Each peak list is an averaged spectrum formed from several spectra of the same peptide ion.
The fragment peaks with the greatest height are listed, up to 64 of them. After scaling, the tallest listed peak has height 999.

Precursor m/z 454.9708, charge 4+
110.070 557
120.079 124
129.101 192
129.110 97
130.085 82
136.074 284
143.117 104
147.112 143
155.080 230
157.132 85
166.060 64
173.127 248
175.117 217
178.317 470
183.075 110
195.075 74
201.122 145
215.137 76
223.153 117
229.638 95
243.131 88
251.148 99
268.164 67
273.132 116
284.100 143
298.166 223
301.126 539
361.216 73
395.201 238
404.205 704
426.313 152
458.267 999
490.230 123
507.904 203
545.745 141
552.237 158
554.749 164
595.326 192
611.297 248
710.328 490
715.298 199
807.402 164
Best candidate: E(-18.01)AIYHIEGDPDHPVSR - 99%
PTMs: cyclisation to pyroglutamate on E1; Formula: C80H117N23O26; Calculated monoisotopic mass: 1815.8540 Da; Explained intensity: 68%; Backbone bonds with an ion: 10 of 15; Taxon: Escherichia coli; Order not fixed by the main ion series: E1-A2, Y4-H5, G8-D9, P10-D11, V14-S15
Peak annotations:
110.070 557 H immonium
120.079 124 ?
129.101 192 ?
129.110 97 R immonium
130.085 82 ?
136.074 284 Y immonium
143.117 104 ?
147.112 143 ?
155.080 230 a2
157.132 85 ?
166.060 64 ?
173.127 248 ?
175.117 217 y1
178.317 470 ?
183.075 110 b2
195.075 74 ?
201.122 145 ?
215.137 76 int. IE-CO
223.153 117 int. HI-CO
229.638 95 y4++
243.131 88 int. IE
251.148 99 int. HI
268.164 67 a3
273.132 116 int. YH-CO
284.100 143 ?
298.166 223 y5++
301.126 539 int. YH
361.216 73 y3
395.201 238 y7-H2O++
404.205 704 y7++
426.313 152 ?
458.267 999 y4
490.230 123 y9++
507.904 203 y13+++
545.745 141 y10-H2O++
552.237 158 ?
554.749 164 y10++
595.326 192 y5
611.297 248 y11++
710.328 490 ?
715.298 199 ?
807.402 164 y7

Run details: The biological source of the sample is Escherichia coli. These are HCD spectra.